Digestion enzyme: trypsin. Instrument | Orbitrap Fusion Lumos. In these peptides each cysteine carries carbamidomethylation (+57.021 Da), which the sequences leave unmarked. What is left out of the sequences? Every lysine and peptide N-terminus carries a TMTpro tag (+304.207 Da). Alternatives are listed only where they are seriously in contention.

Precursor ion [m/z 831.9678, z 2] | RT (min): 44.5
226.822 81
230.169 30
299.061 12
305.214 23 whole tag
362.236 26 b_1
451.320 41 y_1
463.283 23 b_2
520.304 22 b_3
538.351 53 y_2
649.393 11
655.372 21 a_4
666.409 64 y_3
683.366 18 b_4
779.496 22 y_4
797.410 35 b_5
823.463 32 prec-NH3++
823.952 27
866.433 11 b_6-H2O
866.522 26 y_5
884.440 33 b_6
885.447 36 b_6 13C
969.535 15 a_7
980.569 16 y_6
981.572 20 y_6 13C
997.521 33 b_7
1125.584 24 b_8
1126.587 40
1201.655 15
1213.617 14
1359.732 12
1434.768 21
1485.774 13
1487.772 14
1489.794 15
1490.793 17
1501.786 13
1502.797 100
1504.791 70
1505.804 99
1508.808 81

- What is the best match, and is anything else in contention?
  1) GTGYNSIQSK (prob. 99%)

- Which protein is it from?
  Peptidoglycan glycosyltransferase RodA (rodA, Q6MKD8), residues 231 to 240.